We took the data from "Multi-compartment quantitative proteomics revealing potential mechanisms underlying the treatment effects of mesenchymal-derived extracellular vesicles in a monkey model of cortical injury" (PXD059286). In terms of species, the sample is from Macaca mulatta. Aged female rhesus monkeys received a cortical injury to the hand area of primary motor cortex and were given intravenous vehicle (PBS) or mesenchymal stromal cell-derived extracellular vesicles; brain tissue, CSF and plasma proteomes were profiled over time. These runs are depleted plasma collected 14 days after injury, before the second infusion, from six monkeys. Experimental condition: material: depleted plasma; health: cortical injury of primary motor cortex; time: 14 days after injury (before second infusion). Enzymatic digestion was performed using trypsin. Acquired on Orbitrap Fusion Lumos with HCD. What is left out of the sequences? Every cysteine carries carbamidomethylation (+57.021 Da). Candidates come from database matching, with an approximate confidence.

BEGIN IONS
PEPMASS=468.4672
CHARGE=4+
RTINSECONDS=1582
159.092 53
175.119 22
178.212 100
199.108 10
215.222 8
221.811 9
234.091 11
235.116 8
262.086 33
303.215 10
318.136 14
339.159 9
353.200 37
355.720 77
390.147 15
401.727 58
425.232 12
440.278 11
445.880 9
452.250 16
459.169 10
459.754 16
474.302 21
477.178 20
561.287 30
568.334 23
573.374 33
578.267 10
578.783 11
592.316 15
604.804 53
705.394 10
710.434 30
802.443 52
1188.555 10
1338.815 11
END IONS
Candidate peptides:
* TCQSWSSMTPHQHKR [99%]
Modifications: only the fixed ones | Elemental formula: C77H119N27O24S2 | Calculated monoisotopic mass: 1869.8363 Da | Intensity explained: 54% | Backbone bonds with an ion: 12 of 14 | Organism: Macaca mulatta | Neutral mass: 1869.840 Da | Order not fixed by the main ion series: T1-C2, S7-M8
What each peak is: 159.09 is Imm-W; 175.12 is y1; 199.11 is int(TP); 234.09 is a2; 262.09 is b2; 303.22 is y2; 353.20 is y5^2+; 390.15 is b3; 401.73 is y6^2+; 440.28 is y3; 452.25 is y7^2+; 459.17 is b4-H2O; 477.18 is b4; 561.29 is y9^2+; 568.33 is y4; 604.80 is y10^2+; 705.39 is y5; 802.44 is y6